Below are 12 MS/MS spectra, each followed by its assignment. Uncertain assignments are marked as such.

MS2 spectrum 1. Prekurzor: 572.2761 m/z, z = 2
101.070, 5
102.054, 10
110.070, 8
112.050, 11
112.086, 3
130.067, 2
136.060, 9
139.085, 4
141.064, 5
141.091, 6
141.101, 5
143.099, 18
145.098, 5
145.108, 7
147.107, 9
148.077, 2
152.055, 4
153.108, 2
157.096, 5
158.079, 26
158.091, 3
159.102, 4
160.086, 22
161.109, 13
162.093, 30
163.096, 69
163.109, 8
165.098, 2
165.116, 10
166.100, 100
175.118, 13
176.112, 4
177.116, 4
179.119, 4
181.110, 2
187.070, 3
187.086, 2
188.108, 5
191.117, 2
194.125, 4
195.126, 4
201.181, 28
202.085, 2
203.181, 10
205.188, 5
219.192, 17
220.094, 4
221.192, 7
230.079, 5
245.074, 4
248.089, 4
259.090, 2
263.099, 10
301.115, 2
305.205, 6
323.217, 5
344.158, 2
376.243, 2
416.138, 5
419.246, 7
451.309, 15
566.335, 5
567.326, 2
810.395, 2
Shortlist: no peptide assigned

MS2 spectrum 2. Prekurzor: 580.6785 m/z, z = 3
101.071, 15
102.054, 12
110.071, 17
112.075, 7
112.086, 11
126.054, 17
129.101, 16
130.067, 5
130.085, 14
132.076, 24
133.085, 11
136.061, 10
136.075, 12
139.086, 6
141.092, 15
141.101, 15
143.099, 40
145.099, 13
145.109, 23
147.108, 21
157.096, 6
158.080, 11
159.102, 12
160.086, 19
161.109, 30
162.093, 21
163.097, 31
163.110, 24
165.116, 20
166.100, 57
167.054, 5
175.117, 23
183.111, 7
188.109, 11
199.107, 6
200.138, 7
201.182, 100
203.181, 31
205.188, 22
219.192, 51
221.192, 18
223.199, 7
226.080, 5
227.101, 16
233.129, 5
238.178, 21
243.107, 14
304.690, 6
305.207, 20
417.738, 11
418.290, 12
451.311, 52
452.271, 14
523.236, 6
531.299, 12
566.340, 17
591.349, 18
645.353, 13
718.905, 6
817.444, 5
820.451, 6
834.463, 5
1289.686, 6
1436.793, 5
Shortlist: no peptide assigned

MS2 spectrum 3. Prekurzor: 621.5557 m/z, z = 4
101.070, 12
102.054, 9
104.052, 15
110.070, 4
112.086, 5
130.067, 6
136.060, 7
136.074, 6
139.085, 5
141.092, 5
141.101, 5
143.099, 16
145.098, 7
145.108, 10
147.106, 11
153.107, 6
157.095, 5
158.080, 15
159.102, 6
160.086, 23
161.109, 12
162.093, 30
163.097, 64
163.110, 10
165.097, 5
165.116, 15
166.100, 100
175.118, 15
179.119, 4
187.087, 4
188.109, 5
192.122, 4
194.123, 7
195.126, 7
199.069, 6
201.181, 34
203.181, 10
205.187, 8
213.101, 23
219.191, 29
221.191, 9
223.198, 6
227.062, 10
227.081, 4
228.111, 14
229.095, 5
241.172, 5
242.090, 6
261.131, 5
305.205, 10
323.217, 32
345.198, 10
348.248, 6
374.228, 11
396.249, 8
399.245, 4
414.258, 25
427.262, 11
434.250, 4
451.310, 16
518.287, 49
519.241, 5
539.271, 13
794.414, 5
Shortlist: no confident match

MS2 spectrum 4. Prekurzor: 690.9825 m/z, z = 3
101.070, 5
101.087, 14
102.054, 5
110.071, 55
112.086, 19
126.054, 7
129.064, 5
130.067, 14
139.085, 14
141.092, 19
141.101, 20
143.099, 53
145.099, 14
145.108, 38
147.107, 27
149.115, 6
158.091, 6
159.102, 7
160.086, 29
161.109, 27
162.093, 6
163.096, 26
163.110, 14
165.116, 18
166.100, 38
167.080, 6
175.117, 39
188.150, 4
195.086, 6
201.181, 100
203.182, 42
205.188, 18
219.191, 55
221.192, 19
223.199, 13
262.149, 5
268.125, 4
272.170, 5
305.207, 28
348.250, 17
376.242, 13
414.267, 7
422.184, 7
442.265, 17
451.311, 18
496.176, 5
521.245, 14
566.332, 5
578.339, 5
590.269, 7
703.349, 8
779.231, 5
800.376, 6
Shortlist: {"[iTRAQ8plex]-HGEGDQADRIS[Phospho]VC[Carbamidomethyl]SR": "high"}
Modified residues: an iTRAQ 8-plex tag on the N-terminus, phosphorylation on S11 and carbamidomethylation on C13 | Error: -0.0 ppm
Matched peaks:
101.070, 5 <Imm-Q>
101.087, 14 <unknown>
102.054, 5 <Imm-E>
110.071, 55 <Imm-H>
112.086, 19 <Imm-R-NH3>
126.054, 7 <unknown>
129.064, 5 <unknown>
130.067, 14 <unknown>
139.085, 14 <unknown>
141.092, 19 <unknown>
141.101, 20 <unknown>
143.099, 53 <unknown>
145.099, 14 <unknown>
145.108, 38 <unknown>
147.107, 27 <unknown>
149.115, 6 <unknown>
158.091, 6 <y1-NH3>
159.102, 7 <unknown>
160.086, 29 <unknown>
161.109, 27 <unknown>
162.093, 6 <unknown>
163.096, 26 <unknown>
163.110, 14 <unknown>
165.116, 18 <unknown>
166.100, 38 <unknown>
167.080, 6 <unknown>
175.117, 39 <y1>
188.150, 4 <unknown>
195.086, 6 <unknown>
201.181, 100 <unknown>
203.182, 42 <unknown>
205.188, 18 <unknown>
219.191, 55 <unknown>
221.192, 19 <unknown>
223.199, 13 <unknown>
262.149, 5 <y2>
268.125, 4 <unknown>
272.170, 5 <unknown>
305.207, 28 <intact tag>
348.250, 17 <unknown>
376.242, 13 <unknown>
414.267, 7 <unknown>
422.184, 7 <unknown>
442.265, 17 <b1>
451.311, 18 <unknown>
496.176, 5 <unknown>
521.245, 14 <y4>
566.332, 5 <unknown>
578.339, 5 <unknown>
590.269, 7 <y5-H3PO4>
703.349, 8 <y6-H3PO4>
779.231, 5 <unknown>
800.376, 6 <b5>

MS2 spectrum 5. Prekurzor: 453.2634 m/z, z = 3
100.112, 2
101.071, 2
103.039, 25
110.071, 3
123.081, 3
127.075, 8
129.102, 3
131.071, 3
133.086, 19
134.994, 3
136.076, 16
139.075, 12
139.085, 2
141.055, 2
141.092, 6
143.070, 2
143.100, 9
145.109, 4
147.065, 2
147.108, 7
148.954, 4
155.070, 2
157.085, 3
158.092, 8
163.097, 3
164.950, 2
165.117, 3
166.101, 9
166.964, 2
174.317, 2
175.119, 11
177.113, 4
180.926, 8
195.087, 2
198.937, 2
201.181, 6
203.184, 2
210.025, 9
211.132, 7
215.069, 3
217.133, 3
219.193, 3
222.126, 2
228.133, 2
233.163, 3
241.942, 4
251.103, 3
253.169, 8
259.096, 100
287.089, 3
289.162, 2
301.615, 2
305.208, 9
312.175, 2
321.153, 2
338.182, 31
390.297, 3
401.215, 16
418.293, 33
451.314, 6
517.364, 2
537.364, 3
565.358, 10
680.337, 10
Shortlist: {"[iTRAQ8plex]-LFIGGLDYR": "moderate"}
Matched peaks:
100.112, 2 <unknown>
101.071, 2 <unknown>
103.039, 25 <unknown>
110.071, 3 <unknown>
123.081, 3 <unknown>
127.075, 8 <unknown>
129.102, 3 <unknown>
131.071, 3 <unknown>
133.086, 19 <unknown>
134.994, 3 <unknown>
136.076, 16 <Imm-Y>
139.075, 12 <unknown>
139.085, 2 <unknown>
141.055, 2 <unknown>
141.092, 6 <unknown>
143.070, 2 <unknown>
143.100, 9 <unknown>
145.109, 4 <unknown>
147.065, 2 <unknown>
147.108, 7 <unknown>
148.954, 4 <unknown>
155.070, 2 <unknown>
157.085, 3 <unknown>
158.092, 8 <y1-NH3>
163.097, 3 <unknown>
164.950, 2 <unknown>
165.117, 3 <unknown>
166.101, 9 <unknown>
166.964, 2 <unknown>
174.317, 2 <unknown>
175.119, 11 <y1>
177.113, 4 <unknown>
180.926, 8 <unknown>
195.087, 2 <unknown>
198.937, 2 <unknown>
201.181, 6 <unknown>
203.184, 2 <unknown>
210.025, 9 <unknown>
211.132, 7 <unknown>
215.069, 3 <unknown>
217.133, 3 <unknown>
219.193, 3 <unknown>
222.126, 2 <unknown>
228.133, 2 <int IGG>
233.163, 3 <unknown>
241.942, 4 <unknown>
251.103, 3 <unknown>
253.169, 8 <unknown>
259.096, 100 <unknown>
287.089, 3 <unknown>
289.162, 2 <unknown>
301.615, 2 <unknown>
305.208, 9 <unknown>
312.175, 2 <unknown>
321.153, 2 <y2-NH3>
338.182, 31 <y2>
390.297, 3 <a1>
401.215, 16 <unknown>
418.293, 33 <b1>
451.314, 6 <unknown>
517.364, 2 <unknown>
537.364, 3 <a2>
565.358, 10 <b2>
680.337, 10 <y6>

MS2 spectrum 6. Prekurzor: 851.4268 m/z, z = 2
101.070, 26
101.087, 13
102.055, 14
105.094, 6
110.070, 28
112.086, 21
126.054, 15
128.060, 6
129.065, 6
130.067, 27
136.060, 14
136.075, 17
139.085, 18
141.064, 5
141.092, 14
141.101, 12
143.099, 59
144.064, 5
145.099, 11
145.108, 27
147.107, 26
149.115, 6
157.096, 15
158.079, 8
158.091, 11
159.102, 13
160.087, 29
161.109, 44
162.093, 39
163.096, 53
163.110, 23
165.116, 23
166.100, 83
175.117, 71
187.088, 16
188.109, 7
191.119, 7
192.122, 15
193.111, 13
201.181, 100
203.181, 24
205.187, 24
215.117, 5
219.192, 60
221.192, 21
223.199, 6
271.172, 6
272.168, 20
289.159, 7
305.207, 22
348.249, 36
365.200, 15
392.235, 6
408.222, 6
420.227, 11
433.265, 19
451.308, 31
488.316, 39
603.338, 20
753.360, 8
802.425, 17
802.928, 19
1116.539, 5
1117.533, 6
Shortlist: {"[iTRAQ8plex]-QIRS[Phospho]DDDSIIR": "low"}
Matched peaks:
101.070, 26 <Imm-Q>
101.087, 13 <unknown>
102.055, 14 <unknown>
105.094, 6 <unknown>
110.070, 28 <unknown>
112.086, 21 <Imm-R-NH3>
126.054, 15 <unknown>
128.060, 6 <unknown>
129.065, 6 <unknown>
130.067, 27 <unknown>
136.060, 14 <unknown>
136.075, 17 <unknown>
139.085, 18 <unknown>
141.064, 5 <unknown>
141.092, 14 <unknown>
141.101, 12 <unknown>
143.099, 59 <unknown>
144.064, 5 <unknown>
145.099, 11 <unknown>
145.108, 27 <unknown>
147.107, 26 <unknown>
149.115, 6 <unknown>
157.096, 15 <unknown>
158.079, 8 <unknown>
158.091, 11 <y1-NH3>
159.102, 13 <unknown>
160.087, 29 <unknown>
161.109, 44 <unknown>
162.093, 39 <unknown>
163.096, 53 <unknown>
163.110, 23 <unknown>
165.116, 23 <unknown>
166.100, 83 <unknown>
175.117, 71 <y1>
187.088, 16 <unknown>
188.109, 7 <unknown>
191.119, 7 <unknown>
192.122, 15 <unknown>
193.111, 13 <unknown>
201.181, 100 <unknown>
203.181, 24 <unknown>
205.187, 24 <unknown>
215.117, 5 <unknown>
219.192, 60 <unknown>
221.192, 21 <unknown>
223.199, 6 <unknown>
271.172, 6 <y2-NH3>
272.168, 20 <unknown>
289.159, 7 <unknown>
305.207, 22 <unknown>
348.249, 36 <unknown>
365.200, 15 <unknown>
392.235, 6 <unknown>
408.222, 6 <unknown>
420.227, 11 <unknown>
433.265, 19 <b1>
451.308, 31 <unknown>
488.316, 39 <y4>
603.338, 20 <y5>
753.360, 8 <unknown>
802.425, 17 <parent-H3PO4++>
802.928, 19 <parent-H3PO4++ isotope>
1116.539, 5 <b7-H3PO4>
1117.533, 6 <b7-H3PO4 isotope>

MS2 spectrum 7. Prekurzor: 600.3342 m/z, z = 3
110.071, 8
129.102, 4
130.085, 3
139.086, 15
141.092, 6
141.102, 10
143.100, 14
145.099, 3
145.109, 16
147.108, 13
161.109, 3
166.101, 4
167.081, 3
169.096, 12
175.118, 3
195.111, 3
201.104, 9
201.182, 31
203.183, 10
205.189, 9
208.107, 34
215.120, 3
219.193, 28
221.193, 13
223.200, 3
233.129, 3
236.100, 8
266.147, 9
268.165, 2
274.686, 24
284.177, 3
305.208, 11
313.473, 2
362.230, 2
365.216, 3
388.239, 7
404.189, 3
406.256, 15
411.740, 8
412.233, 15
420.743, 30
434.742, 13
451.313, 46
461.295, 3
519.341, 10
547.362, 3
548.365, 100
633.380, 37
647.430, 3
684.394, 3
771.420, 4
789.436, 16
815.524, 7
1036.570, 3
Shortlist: {"[iTRAQ8plex]-TLNSS[Phospho]PPAVPK[iTRAQ8plex]": "high", "[iTRAQ8plex]-TLNS[Phospho]SPPAVPK[iTRAQ8plex]": "very low"}
Same sequence; the site is what is uncertain.
Modified residues: an iTRAQ 8-plex tag on the N-terminus, phosphorylation on S5 and an iTRAQ 8-plex tag on K11 | Error: -2.4 ppm | Taxon: Drosophila melanogaster
Matched peaks, assuming the first:
110.071, 8 <unknown>
129.102, 4 <unknown>
130.085, 3 <unknown>
139.086, 15 <unknown>
141.092, 6 <unknown>
141.102, 10 <unknown>
143.100, 14 <unknown>
145.099, 3 <unknown>
145.109, 16 <unknown>
147.108, 13 <unknown>
161.109, 3 <unknown>
166.101, 4 <unknown>
167.081, 3 <unknown>
169.096, 12 <unknown>
175.118, 3 <unknown>
195.111, 3 <unknown>
201.104, 9 <unknown>
201.182, 31 <unknown>
203.183, 10 <unknown>
205.189, 9 <unknown>
208.107, 34 <unknown>
215.120, 3 <unknown>
219.193, 28 <unknown>
221.193, 13 <unknown>
223.200, 3 <unknown>
233.129, 3 <unknown>
236.100, 8 <unknown>
266.147, 9 <int PPA>
268.165, 2 <int PAV>
274.686, 24 <y2++>
284.177, 3 <unknown>
305.208, 11 <intact tag>
313.473, 2 <unknown>
362.230, 2 <unknown>
365.216, 3 <int PPAV>
388.239, 7 <unknown>
404.189, 3 <unknown>
406.256, 15 <b1>
411.740, 8 <unknown>
412.233, 15 <unknown>
420.743, 30 <unknown>
434.742, 13 <unknown>
451.313, 46 <y1>
461.295, 3 <unknown>
519.341, 10 <b2>
547.362, 3 <unknown>
548.365, 100 <y2>
633.380, 37 <b3>
647.430, 3 <y3>
684.394, 3 <unknown>
771.420, 4 <unknown>
789.436, 16 <b5-H3PO4>
815.524, 7 <y5>
1036.570, 3 <unknown>

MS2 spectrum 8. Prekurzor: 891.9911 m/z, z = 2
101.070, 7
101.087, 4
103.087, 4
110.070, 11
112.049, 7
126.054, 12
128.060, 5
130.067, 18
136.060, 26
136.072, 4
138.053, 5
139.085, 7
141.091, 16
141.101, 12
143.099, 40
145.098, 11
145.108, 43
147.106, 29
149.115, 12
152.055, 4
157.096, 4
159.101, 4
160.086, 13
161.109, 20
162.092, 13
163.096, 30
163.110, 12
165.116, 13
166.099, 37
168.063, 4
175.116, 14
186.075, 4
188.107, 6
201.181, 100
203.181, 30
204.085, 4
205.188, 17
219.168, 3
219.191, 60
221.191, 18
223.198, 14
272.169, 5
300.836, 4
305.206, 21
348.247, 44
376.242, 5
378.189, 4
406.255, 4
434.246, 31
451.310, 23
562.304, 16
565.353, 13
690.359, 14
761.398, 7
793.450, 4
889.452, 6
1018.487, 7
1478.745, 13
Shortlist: {"[iTRAQ8plex]-EQQAQESINK[iTRAQ8plex]": "high"}
Modified residues: an iTRAQ 8-plex tag on the N-terminus and an iTRAQ 8-plex tag on K10 | Error: -3.2 ppm | Taxon: Drosophila melanogaster
Matched peaks:
101.070, 7 <Imm-Q>
101.087, 4 <unknown>
103.087, 4 <unknown>
110.070, 11 <unknown>
112.049, 7 <unknown>
126.054, 12 <unknown>
128.060, 5 <unknown>
130.067, 18 <unknown>
136.060, 26 <unknown>
136.072, 4 <unknown>
138.053, 5 <unknown>
139.085, 7 <unknown>
141.091, 16 <unknown>
141.101, 12 <unknown>
143.099, 40 <unknown>
145.098, 11 <unknown>
145.108, 43 <unknown>
147.106, 29 <unknown>
149.115, 12 <unknown>
152.055, 4 <unknown>
157.096, 4 <unknown>
159.101, 4 <unknown>
160.086, 13 <unknown>
161.109, 20 <unknown>
162.092, 13 <unknown>
163.096, 30 <unknown>
163.110, 12 <unknown>
165.116, 13 <unknown>
166.099, 37 <unknown>
168.063, 4 <unknown>
175.116, 14 <unknown>
186.075, 4 <unknown>
188.107, 6 <unknown>
201.181, 100 <unknown>
203.181, 30 <unknown>
204.085, 4 <unknown>
205.188, 17 <unknown>
219.168, 3 <unknown>
219.191, 60 <unknown>
221.191, 18 <unknown>
223.198, 14 <unknown>
272.169, 5 <unknown>
300.836, 4 <unknown>
305.206, 21 <intact tag>
348.247, 44 <unknown>
376.242, 5 <unknown>
378.189, 4 <unknown>
406.255, 4 <a1>
434.246, 31 <b1>
451.310, 23 <y1>
562.304, 16 <b2>
565.353, 13 <y2>
690.359, 14 <b3>
761.398, 7 <b4>
793.450, 4 <unknown>
889.452, 6 <b5>
1018.487, 7 <b6>
1478.745, 13 <unknown>

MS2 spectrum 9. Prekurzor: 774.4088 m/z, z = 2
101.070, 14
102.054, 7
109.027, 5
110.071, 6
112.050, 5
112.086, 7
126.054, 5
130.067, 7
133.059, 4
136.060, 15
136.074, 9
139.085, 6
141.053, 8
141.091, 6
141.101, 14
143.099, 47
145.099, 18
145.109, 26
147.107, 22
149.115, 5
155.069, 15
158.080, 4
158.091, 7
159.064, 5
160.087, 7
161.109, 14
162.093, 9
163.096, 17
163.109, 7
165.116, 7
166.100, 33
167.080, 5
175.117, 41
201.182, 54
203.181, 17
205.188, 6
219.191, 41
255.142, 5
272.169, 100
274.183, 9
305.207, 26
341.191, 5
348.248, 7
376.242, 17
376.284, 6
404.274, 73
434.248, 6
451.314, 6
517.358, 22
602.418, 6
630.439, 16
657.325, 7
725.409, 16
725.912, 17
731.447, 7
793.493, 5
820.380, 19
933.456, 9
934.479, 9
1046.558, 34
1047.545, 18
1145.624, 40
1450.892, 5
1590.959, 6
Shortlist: {"[iTRAQ8plex]-VLLYSTQS[Phospho]PR": "high"}
Modified residues: an iTRAQ 8-plex tag on the N-terminus and phosphorylation on S8 | Error: -2.1 ppm
Matched peaks:
101.070, 14 <Imm-Q>
102.054, 7 <unknown>
109.027, 5 <unknown>
110.071, 6 <unknown>
112.050, 5 <unknown>
112.086, 7 <Imm-R-NH3>
126.054, 5 <unknown>
130.067, 7 <unknown>
133.059, 4 <unknown>
136.060, 15 <unknown>
136.074, 9 <Imm-Y>
139.085, 6 <unknown>
141.053, 8 <unknown>
141.091, 6 <unknown>
141.101, 14 <unknown>
143.099, 47 <unknown>
145.099, 18 <unknown>
145.109, 26 <unknown>
147.107, 22 <unknown>
149.115, 5 <unknown>
155.069, 15 <unknown>
158.080, 4 <unknown>
158.091, 7 <y1-NH3>
159.064, 5 <unknown>
160.087, 7 <unknown>
161.109, 14 <unknown>
162.093, 9 <unknown>
163.096, 17 <unknown>
163.109, 7 <unknown>
165.116, 7 <unknown>
166.100, 33 <unknown>
167.080, 5 <unknown>
175.117, 41 <y1>
201.182, 54 <unknown>
203.181, 17 <unknown>
205.188, 6 <unknown>
219.191, 41 <unknown>
255.142, 5 <y2-NH3>
272.169, 100 <y2>
274.183, 9 <unknown>
305.207, 26 <intact tag>
341.191, 5 <y3-H3PO4>
348.248, 7 <unknown>
376.242, 17 <unknown>
376.284, 6 <a1>
404.274, 73 <b1>
434.248, 6 <unknown>
451.314, 6 <unknown>
517.358, 22 <b2>
602.418, 6 <unknown>
630.439, 16 <b3>
657.325, 7 <y6-H3PO4>
725.409, 16 <parent-H3PO4++>
725.912, 17 <parent-H3PO4++ isotope>
731.447, 7 <unknown>
793.493, 5 <b4>
820.380, 19 <y7-H3PO4>
933.456, 9 <y8-H3PO4>
934.479, 9 <unknown>
1046.558, 34 <y9-H3PO4>
1047.545, 18 <unknown>
1145.624, 40 <unknown>
1450.892, 5 <unknown>
1590.959, 6 <unknown>

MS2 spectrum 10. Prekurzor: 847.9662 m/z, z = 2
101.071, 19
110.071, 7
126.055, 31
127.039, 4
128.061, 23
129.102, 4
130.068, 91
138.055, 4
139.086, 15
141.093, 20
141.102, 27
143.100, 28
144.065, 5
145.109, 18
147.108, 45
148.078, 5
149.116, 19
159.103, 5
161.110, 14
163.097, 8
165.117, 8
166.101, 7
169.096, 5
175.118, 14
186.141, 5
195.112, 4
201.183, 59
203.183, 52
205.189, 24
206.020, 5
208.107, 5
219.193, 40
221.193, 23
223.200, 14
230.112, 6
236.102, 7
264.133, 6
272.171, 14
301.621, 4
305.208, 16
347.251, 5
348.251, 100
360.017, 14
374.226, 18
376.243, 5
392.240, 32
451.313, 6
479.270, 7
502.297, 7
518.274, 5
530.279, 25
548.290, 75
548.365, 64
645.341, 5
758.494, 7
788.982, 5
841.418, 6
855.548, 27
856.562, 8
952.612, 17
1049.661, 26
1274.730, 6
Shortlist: {"[iTRAQ8plex]-SSS[Phospho]PPPPLPK[iTRAQ8plex]": "very high"}
Modified residues: an iTRAQ 8-plex tag on the N-terminus, phosphorylation on S3 and an iTRAQ 8-plex tag on K10 | Error: -5.1 ppm | Taxon: Drosophila melanogaster
Matched peaks:
101.071, 19 <unknown>
110.071, 7 <unknown>
126.055, 31 <unknown>
127.039, 4 <unknown>
128.061, 23 <unknown>
129.102, 4 <unknown>
130.068, 91 <unknown>
138.055, 4 <unknown>
139.086, 15 <unknown>
141.093, 20 <unknown>
141.102, 27 <unknown>
143.100, 28 <unknown>
144.065, 5 <unknown>
145.109, 18 <unknown>
147.108, 45 <unknown>
148.078, 5 <unknown>
149.116, 19 <unknown>
159.103, 5 <unknown>
161.110, 14 <unknown>
163.097, 8 <unknown>
165.117, 8 <unknown>
166.101, 7 <unknown>
169.096, 5 <unknown>
175.118, 14 <unknown>
186.141, 5 <unknown>
195.112, 4 <unknown>
201.183, 59 <unknown>
203.183, 52 <unknown>
205.189, 24 <unknown>
206.020, 5 <unknown>
208.107, 5 <unknown>
219.193, 40 <unknown>
221.193, 23 <unknown>
223.200, 14 <unknown>
230.112, 6 <unknown>
236.102, 7 <unknown>
264.133, 6 <unknown>
272.171, 14 <unknown>
301.621, 4 <unknown>
305.208, 16 <intact tag>
347.251, 5 <unknown>
348.251, 100 <unknown>
360.017, 14 <unknown>
374.226, 18 <unknown>
376.243, 5 <unknown>
392.240, 32 <b1>
451.313, 6 <y1>
479.270, 7 <b2>
502.297, 7 <int PPPPL>
518.274, 5 <unknown>
530.279, 25 <unknown>
548.290, 75 <b3-H3PO4>
548.365, 64 <y2>
645.341, 5 <b4-H3PO4>
758.494, 7 <y4>
788.982, 5 <unknown>
841.418, 6 <unknown>
855.548, 27 <y5>
856.562, 8 <unknown>
952.612, 17 <y6>
1049.661, 26 <y7>
1274.730, 6 <unknown>

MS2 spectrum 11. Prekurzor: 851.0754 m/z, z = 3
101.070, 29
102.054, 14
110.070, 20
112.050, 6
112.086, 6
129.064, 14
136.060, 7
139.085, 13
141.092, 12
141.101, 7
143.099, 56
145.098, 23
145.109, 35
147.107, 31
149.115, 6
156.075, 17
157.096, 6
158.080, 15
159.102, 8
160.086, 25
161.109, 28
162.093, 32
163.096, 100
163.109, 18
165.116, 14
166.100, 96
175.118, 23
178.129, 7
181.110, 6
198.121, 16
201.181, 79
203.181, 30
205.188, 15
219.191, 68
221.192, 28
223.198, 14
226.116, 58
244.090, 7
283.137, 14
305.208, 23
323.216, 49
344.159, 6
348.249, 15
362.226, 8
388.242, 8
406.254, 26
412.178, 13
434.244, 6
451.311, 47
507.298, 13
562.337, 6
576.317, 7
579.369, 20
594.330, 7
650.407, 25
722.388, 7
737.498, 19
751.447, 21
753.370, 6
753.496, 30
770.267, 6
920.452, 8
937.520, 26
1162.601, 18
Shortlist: {"[iTRAQ8plex]-TTSQT[Phospho]DNEQPQGETAQK[iTRAQ8plex]": "high"}
Modified residues: an iTRAQ 8-plex tag on the N-terminus, phosphorylation on T5 and an iTRAQ 8-plex tag on K17 | Error: -0.6 ppm | Taxon: Drosophila melanogaster
Matched peaks:
101.070, 29 <Imm-Q>
102.054, 14 <Imm-E>
110.070, 20 <unknown>
112.050, 6 <unknown>
112.086, 6 <unknown>
129.064, 14 <unknown>
136.060, 7 <unknown>
139.085, 13 <unknown>
141.092, 12 <unknown>
141.101, 7 <unknown>
143.099, 56 <unknown>
145.098, 23 <unknown>
145.109, 35 <unknown>
147.107, 31 <unknown>
149.115, 6 <unknown>
156.075, 17 <unknown>
157.096, 6 <unknown>
158.080, 15 <unknown>
159.102, 8 <unknown>
160.086, 25 <unknown>
161.109, 28 <unknown>
162.093, 32 <unknown>
163.096, 100 <unknown>
163.109, 18 <unknown>
165.116, 14 <unknown>
166.100, 96 <unknown>
175.118, 23 <unknown>
178.129, 7 <unknown>
181.110, 6 <unknown>
198.121, 16 <unknown>
201.181, 79 <unknown>
203.181, 30 <unknown>
205.188, 15 <unknown>
219.191, 68 <unknown>
221.192, 28 <unknown>
223.198, 14 <unknown>
226.116, 58 <unknown>
244.090, 7 <unknown>
283.137, 14 <unknown>
305.208, 23 <intact tag>
323.216, 49 <unknown>
344.159, 6 <unknown>
348.249, 15 <unknown>
362.226, 8 <unknown>
388.242, 8 <unknown>
406.254, 26 <b1>
412.178, 13 <unknown>
434.244, 6 <unknown>
451.311, 47 <y1>
507.298, 13 <b2>
562.337, 6 <y2-NH3>
576.317, 7 <b3-H2O>
579.369, 20 <y2>
594.330, 7 <b3>
650.407, 25 <y3>
722.388, 7 <b4>
737.498, 19 <unknown>
751.447, 21 <y4>
753.370, 6 <unknown>
753.496, 30 <unknown>
770.267, 6 <unknown>
920.452, 8 <b6-H3PO4>
937.520, 26 <y6>
1162.601, 18 <y8>

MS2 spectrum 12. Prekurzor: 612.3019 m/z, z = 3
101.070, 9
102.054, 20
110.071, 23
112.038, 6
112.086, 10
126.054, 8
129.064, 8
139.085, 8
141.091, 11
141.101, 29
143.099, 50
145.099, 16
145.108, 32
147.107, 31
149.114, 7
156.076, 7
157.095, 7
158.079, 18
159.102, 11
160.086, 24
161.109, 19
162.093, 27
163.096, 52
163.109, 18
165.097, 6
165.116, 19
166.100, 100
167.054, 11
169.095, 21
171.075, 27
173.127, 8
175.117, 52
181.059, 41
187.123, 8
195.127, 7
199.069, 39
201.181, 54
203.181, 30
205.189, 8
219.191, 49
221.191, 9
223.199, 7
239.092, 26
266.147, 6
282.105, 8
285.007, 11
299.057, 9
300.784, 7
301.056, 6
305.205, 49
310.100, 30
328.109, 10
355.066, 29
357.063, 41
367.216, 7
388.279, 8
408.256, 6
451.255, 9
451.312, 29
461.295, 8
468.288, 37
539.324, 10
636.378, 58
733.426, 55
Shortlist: {"[Acetyl]-S[Phospho]SEEDK[iTRAQ8plex]PPAPPVR": "low", "[Acetyl]-SS[Phospho]EEDK[iTRAQ8plex]PPAPPVR": "low"}
Same sequence; the site is what is uncertain.
Taxon: Drosophila melanogaster
Matched peaks, assuming the first:
101.070, 9 <unknown>
102.054, 20 <Imm-E>
110.071, 23 <unknown>
112.038, 6 <unknown>
112.086, 10 <Imm-R-NH3>
126.054, 8 <unknown>
129.064, 8 <unknown>
139.085, 8 <unknown>
141.091, 11 <unknown>
141.101, 29 <unknown>
143.099, 50 <unknown>
145.099, 16 <unknown>
145.108, 32 <unknown>
147.107, 31 <unknown>
149.114, 7 <unknown>
156.076, 7 <unknown>
157.095, 7 <unknown>
158.079, 18 <unknown>
159.102, 11 <unknown>
160.086, 24 <unknown>
161.109, 19 <unknown>
162.093, 27 <unknown>
163.096, 52 <unknown>
163.109, 18 <unknown>
165.097, 6 <unknown>
165.116, 19 <unknown>
166.100, 100 <unknown>
167.054, 11 <unknown>
169.095, 21 <unknown>
171.075, 27 <unknown>
173.127, 8 <unknown>
175.117, 52 <y1>
181.059, 41 <unknown>
187.123, 8 <unknown>
195.127, 7 <unknown>
199.069, 39 <b2-H3PO4>
201.181, 54 <unknown>
203.181, 30 <unknown>
205.189, 8 <unknown>
219.191, 49 <unknown>
221.191, 9 <unknown>
223.199, 7 <unknown>
239.092, 26 <unknown>
266.147, 6 <unknown>
282.105, 8 <unknown>
285.007, 11 <unknown>
299.057, 9 <unknown>
300.784, 7 <unknown>
301.056, 6 <unknown>
305.205, 49 <unknown>
310.100, 30 <unknown>
328.109, 10 <b3-H3PO4>
355.066, 29 <unknown>
357.063, 41 <unknown>
367.216, 7 <y7++>
388.279, 8 <unknown>
408.256, 6 <unknown>
451.255, 9 <unknown>
451.312, 29 <unknown>
461.295, 8 <unknown>
468.288, 37 <y4>
539.324, 10 <y5>
636.378, 58 <y6>
733.426, 55 <y7>

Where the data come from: The sample was sourced from Drosophila melanogaster. Sample conditions: material: male reproductive system (testis, accessory gland, ejaculatory duct, ejaculatory bulb); extract: TiO2 phosphopeptide enrichment; mixed conditions: Wolbachia wMel-infected and uninfected males, 3 replicates each. The digestion used trypsin. Spectra were acquired by HCD fragmentation; the instrument was Q Exactive HF.